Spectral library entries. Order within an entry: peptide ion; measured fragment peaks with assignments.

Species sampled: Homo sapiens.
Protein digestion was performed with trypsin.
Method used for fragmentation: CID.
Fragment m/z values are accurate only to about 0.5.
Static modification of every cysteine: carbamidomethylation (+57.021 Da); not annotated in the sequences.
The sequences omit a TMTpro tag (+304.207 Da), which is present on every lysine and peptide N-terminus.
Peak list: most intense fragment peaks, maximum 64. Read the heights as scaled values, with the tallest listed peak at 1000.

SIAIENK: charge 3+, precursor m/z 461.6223
226.24 / 82; 243.29 / 84;
244.30 / 73; 245.21 / 56;
274.67 / 97; 283.34 / 345 (y2++);
288.93 / 56; 329.65 / 50;
330.37 / 203; 331.39 / 66;
339.03 / 412; 340.02 / 52;
345.42 / 553 (b4++); 346.90 / 51;
348.11 / 599 (y3++); 352.76 / 78;
358.33 / 61; 381.09 / 51;
388.44 / 368; 393.84 / 160;
395.77 / 151; 401.07 / 96 (b5-H2O++);
403.02 / 71; 404.48 / 222 (y4++);
405.49 / 56; 409.95 / 1000 (b5++);
431.49 / 237; 437.67 / 90;
440.19 / 80 (y5++); 441.28 / 163;
444.19 / 69; 445.26 / 61;
446.92 / 70; 450.11 / 280;
451.48 / 800 (y1); 452.60 / 218 (y1 isotope);
455.69 / 108; 467.06 / 195 (b6++);
475.82 / 56; 504.60 / 56;
505.46 / 118 (b2); 516.34 / 79;
522.57 / 112; 546.63 / 55;
548.52 / 299 (a3 or y2-NH3); 551.24 / 91;
553.13 / 117; 564.60 / 119;
565.55 / 833 (y2); 566.51 / 129 (y2 isotope);
575.54 / 54; 576.54 / 956 (b3);
577.54 / 103 (b3 isotope); 579.55 / 163;
591.52 / 76; 661.63 / 56;
676.58 / 75 (y3-H2O); 677.55 / 176 (y3-NH3);
689.59 / 826 (b4); 690.54 / 158 (b4 isotope);
694.56 / 146 (y3); 695.58 / 78 (y3 isotope);
818.67 / 258 (b5); 819.64 / 57 (b5 isotope)
Chance of being right: 0.90

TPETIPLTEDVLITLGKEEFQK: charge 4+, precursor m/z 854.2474
388.47 / 62; 451.48 / 174 (y1);
452.31 / 42 (y1 isotope); 490.42 / 84;
556.38 / 70; 562.43 / 90 (y2-NH3);
563.45 / 39 (y2-NH3 isotope); 579.55 / 185 (y2);
580.45 / 65 (y2 isotope); 619.54 / 68;
655.53 / 54; 691.47 / 39;
709.07 / 188 (y6++); 709.71 / 189;
726.61 / 190 (y3); 727.65 / 93 (y3 isotope);
728.87 / 87; 737.85 / 1000 (y7++);
738.69 / 158; 748.57 / 116;
751.22 / 303 (b11++); 752.11 / 74;
794.33 / 158 (y8++); 807.87 / 282 (b12++);
808.69 / 106; 811.37 / 429;
821.85 / 43; 828.79 / 71;
829.68 / 52; 833.93 / 38;
836.47 / 37; 838.74 / 50 (y4-NH3);
839.79 / 40; 844.81 / 92 (y9++);
846.63 / 111 (b5); 864.34 / 173 (b13++);
865.23 / 49; 869.74 / 84;
874.23 / 199; 897.19 / 191;
897.95 / 100; 901.19 / 86 (y10++);
901.89 / 123; 905.92 / 258 (b14-H2O++);
906.73 / 113; 914.95 / 242 (b14++);
915.70 / 120; 946.46 / 108;
953.70 / 58; 958.17 / 133;
958.88 / 42; 962.53 / 931 (b15-H2O++);
963.36 / 326; 964.79 / 73;
971.59 / 64; 984.70 / 122 (y5);
985.73 / 67 (y5 isotope); 986.80 / 55;
989.14 / 120; 997.64 / 38;
1000.13 / 261; 1000.97 / 84;
1216.50 / 99; 1285.56 / 96
Chance of being right: 0.99

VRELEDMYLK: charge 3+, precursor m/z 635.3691
345.32 / 49; 383.35 / 36;
451.43 / 263 (y1); 452.35 / 74 (y1 isotope);
458.38 / 89; 466.65 / 84 (b5++);
475.32 / 48; 482.28 / 34;
524.03 / 1000 (b6++); 524.97 / 75;
553.15 / 44; 563.11 / 249;
564.50 / 180 (y2); 565.48 / 110;
577.76 / 40; 581.50 / 278;
582.35 / 41; 589.20 / 34;
589.80 / 83 (b7++); 603.34 / 40;
606.71 / 39; 608.47 / 38 (y7++);
613.52 / 44; 615.06 / 91;
615.67 / 36; 616.39 / 51;
617.48 / 89; 618.55 / 38;
623.93 / 492; 624.92 / 34;
662.18 / 107 (b8-H2O++); 664.08 / 40;
671.17 / 211 (b8++); 672.39 / 72;
675.08 / 39; 702.69 / 128;
718.68 / 55; 719.56 / 37;
724.70 / 93; 726.53 / 38;
727.65 / 180 (y3 or b9++); 728.49 / 53;
744.43 / 45; 753.12 / 338;
754.00 / 42; 775.56 / 43;
776.53 / 52; 781.20 / 33;
801.07 / 41; 802.61 / 42 (b4);
838.31 / 93; 853.31 / 221;
858.61 / 250 (y4); 859.61 / 134 (y4 isotope);
866.17 / 51; 867.05 / 39;
871.70 / 37; 872.72 / 186;
873.84 / 110; 874.80 / 389;
875.82 / 812; 876.70 / 103;
890.03 / 74; 1046.67 / 48 (b6)
Chance of being right: 0.99

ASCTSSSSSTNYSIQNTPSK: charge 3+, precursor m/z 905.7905
417.01 / 25; 451.46 / 39 (y1);
472.51 / 23; 481.02 / 22;
489.93 / 19; 528.01 / 17;
538.52 / 27 (y2); 634.50 / 28;
635.53 / 590 (y3); 636.48 / 175 (y3 isotope);
637.34 / 17; 662.76 / 18;
718.55 / 24 (y4-H2O); 719.67 / 24;
724.52 / 20 (b4); 736.58 / 72 (y4);
737.63 / 27 (y4 isotope); 761.57 / 17;
769.73 / 301 (b12++); 770.56 / 53;
795.77 / 29; 804.21 / 61;
812.78 / 21; 813.65 / 22;
832.63 / 37 (y5-H2O); 833.65 / 37;
850.60 / 60 (y5); 851.70 / 45;
852.66 / 18; 860.77 / 158 (b14-H2O++);
861.50 / 29; 869.64 / 18;
874.72 / 50; 879.20 / 22;
885.64 / 43; 888.30 / 40;
894.47 / 173; 895.33 / 19;
933.83 / 16; 961.62 / 40 (y6-NH3);
962.62 / 17 (y6-NH3 isotope); 978.71 / 69 (y6);
979.71 / 34 (y6 isotope); 985.57 / 25 (b7);
990.89 / 50; 991.79 / 26;
1023.66 / 56; 1032.45 / 114 (b17-H2O++ or b17-NH3++);
1033.16 / 65; 1041.43 / 1000 (b17++);
1042.17 / 301; 1043.15 / 25;
1072.66 / 27 (b8); 1124.71 / 36;
1160.80 / 24 (y8-H2O); 1178.88 / 32 (y8);
1179.83 / 21 (y8 isotope); 1260.76 / 19 (b10);
1374.93 / 21; 1375.81 / 18;
1537.85 / 27 (b12); 1538.95 / 31 (y11-H2O);
1737.96 / 18 (b14); 1739.16 / 39
Chance of being right: 0.99